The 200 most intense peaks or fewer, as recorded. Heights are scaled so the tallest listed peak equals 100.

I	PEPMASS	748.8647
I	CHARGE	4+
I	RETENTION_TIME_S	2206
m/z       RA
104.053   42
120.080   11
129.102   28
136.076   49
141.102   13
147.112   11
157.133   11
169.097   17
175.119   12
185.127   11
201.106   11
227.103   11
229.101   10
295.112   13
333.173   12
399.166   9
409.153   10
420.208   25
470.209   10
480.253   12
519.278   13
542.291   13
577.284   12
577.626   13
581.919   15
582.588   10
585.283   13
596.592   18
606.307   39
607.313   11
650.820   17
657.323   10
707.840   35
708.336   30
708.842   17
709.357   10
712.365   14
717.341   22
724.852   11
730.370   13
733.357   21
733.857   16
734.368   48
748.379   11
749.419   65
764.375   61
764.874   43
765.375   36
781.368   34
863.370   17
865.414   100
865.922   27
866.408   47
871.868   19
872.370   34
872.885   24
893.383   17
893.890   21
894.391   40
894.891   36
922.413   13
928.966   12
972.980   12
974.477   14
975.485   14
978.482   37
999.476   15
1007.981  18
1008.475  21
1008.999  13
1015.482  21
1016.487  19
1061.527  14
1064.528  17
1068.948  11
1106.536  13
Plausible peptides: {"FKKGEESSIYMNIPMTSAIMQSVSGEK": "90%"}
Mods: none; Calculated mass: 2991.4392 Da; Precursor error: -3.2 ppm; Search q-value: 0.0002; Species: Eubacterium maltosivorans; Measured neutral mass: 2991.430 Da; Order not fixed by the main ion series: F1-M11, P14-T16, S17-A18, G25-E26
Peak labels: 865.414 is y8, 764.375 is b13 2+, 136.076 is immonium Y, 734.368 is y7, 764.874 is b13 2+ isotope, 104.053 is immonium M, 606.307 is y6, 978.482 is y9, 765.375 is b13 2+ 2nd isotope, 707.840 is b12 2+, 781.368 is y15-NH3 2+, 708.336 is b12 2+ isotope, 129.102 is y1-H2O, 420.208 is y4, 717.341 is y7-NH3, 1008.475 is b18 2+ isotope, 733.357 is y14 2+, 1007.981 is b18 2+, 650.820 is b11 2+, 1064.528 is b19 2+, 708.842 is b12 2+ 2nd isotope, 733.857 is y14 2+ isotope, 999.476 is b18-NH3 2+, 519.278 is y5, 295.112 is int(YM), 333.173 is y3, 928.966 is b16 2+, 157.133 is int(AI-CO), 724.852 is y14-NH3 2+, 147.112 is y1, 201.106 is int(PM-CO), 120.080 is immonium F, 185.127 is int(AI), 607.313 is y6 isotope, 229.101 is int(PM), 409.153 is int(YMN)

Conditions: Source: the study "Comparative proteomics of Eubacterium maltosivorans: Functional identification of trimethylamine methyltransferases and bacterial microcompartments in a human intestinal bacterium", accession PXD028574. Organism: Eubacterium maltosivorans. Peptides were generated by digestion with trypsin. Spectra were recorded on Orbitrap Exploris 480 using HCD fragmentation.